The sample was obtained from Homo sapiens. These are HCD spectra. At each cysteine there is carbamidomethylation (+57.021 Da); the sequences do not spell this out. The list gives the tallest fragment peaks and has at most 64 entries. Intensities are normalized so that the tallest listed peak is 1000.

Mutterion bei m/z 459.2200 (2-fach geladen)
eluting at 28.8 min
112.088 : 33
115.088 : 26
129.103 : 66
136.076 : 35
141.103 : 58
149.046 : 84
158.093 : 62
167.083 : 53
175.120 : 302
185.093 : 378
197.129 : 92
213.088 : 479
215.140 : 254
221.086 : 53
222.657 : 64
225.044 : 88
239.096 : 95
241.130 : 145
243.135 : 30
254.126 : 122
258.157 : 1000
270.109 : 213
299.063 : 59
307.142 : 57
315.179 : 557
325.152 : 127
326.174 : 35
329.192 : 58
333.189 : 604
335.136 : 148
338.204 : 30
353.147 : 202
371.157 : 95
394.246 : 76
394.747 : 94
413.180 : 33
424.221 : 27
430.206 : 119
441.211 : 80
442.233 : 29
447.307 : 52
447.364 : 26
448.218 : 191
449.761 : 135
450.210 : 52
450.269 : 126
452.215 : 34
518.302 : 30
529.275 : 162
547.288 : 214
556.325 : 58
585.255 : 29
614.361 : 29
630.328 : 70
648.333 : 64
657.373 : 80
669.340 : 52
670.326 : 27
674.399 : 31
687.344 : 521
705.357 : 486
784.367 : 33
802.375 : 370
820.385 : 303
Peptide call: PDGTVDGTR
Reliability: near certain
Alternatives: nothing close
Mods: none | Formula: C36H60N12O16 | Error: +0.5 ppm | Intensity explained: 69% | Backbone bonds with an ion: 7 of 8 | Residues the ladder does not order: G7-T8
Interpreted peaks: 258.16 y2-H2O; 333.19 y3; 315.18 y3-H2O; 687.34 y7-H2O; 705.36 y7; 213.09 b2; 185.09 a2; 802.38 y8-H2O; 820.39 y8; 175.12 y1; 547.29 y5; 270.11 b3; 353.15 b4-H2O; 448.22 y4; 529.28 y5-H2O; 430.21 y4-H2O; 371.16 b4; 630.33 y6-H2O; 648.33 y6; 158.09 y1-NH3; 452.22 b5-H2O; 112.09 R-NH3 immonium; 585.26 b6